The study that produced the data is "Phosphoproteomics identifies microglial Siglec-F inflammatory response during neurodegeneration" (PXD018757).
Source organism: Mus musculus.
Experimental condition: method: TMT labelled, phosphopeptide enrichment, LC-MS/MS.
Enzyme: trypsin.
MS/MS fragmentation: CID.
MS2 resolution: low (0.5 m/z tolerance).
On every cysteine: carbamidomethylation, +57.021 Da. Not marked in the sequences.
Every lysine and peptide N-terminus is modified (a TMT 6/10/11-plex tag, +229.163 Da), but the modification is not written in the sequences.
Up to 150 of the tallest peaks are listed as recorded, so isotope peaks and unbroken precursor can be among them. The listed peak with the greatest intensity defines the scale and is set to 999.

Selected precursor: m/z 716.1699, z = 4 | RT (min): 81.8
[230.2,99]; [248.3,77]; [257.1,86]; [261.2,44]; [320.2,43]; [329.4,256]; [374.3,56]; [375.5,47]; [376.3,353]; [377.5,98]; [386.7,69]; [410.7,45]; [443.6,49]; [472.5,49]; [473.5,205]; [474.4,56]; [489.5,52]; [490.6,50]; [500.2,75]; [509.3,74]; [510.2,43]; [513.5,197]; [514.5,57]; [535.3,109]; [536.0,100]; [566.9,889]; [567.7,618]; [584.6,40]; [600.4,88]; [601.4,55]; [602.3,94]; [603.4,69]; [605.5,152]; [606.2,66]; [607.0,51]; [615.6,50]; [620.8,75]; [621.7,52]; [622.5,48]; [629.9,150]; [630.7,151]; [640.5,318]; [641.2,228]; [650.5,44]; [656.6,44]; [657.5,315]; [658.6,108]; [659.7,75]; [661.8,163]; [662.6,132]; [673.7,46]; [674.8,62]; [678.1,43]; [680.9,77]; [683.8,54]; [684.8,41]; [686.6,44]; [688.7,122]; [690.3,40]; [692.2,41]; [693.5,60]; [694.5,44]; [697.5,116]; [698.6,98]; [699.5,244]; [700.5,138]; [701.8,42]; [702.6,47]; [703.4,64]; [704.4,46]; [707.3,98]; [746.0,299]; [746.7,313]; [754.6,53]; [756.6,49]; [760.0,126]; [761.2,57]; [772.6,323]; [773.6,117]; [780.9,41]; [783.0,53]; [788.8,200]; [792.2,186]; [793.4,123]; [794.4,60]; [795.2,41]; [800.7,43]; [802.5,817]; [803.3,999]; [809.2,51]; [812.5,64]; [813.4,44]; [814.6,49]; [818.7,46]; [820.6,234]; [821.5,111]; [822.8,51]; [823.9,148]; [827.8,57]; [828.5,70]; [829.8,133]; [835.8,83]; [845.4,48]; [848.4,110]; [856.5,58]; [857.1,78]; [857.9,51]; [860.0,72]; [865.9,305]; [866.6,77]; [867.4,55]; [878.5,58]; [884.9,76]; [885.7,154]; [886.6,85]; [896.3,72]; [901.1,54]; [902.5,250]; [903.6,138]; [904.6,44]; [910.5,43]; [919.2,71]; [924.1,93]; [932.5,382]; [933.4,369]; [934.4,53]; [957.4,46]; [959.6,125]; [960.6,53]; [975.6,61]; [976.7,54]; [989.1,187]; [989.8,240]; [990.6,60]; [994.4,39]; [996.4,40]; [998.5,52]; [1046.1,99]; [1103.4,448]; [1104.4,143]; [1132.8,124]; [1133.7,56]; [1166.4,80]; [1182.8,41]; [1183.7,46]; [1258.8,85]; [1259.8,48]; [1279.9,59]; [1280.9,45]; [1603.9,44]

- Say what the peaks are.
  376.3 y1 +K | 513.5 y2 +H | 600.4 y3 +S | 657.5 y4 +G | 329.4 y4 2+ | 772.6 y5 +D | 885.7 y6 +I | 998.5 y7 +L | 1258.8 y9 +PY | 629.9 y9 2+ | 686.6 y10 2+ +L | 792.2 y12 2+ +PN | 865.9 y13 2+ +F | 1132.8 b6 | 566.9 b6 2+ | 1279.9 b7 +F | 640.5 b7 2+ | 746.0 b9 2+ +PN | 802.5 b10 2+ +L | 932.5 b12 2+ +PY | 989.1 b13 2+ +L | 1046.1 b14 2+ +I | 1103.4 b15 2+ +D | 514.5 y2 isotope | 658.6 y4 isotope | 773.6 y5 isotope | 886.6 y6 isotope | 1133.7 b6 isotope | 1259.8 y9 isotope | 1280.9 b7 isotope

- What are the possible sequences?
  1) FKLGLDFPNLPYLIDGSHK	0.99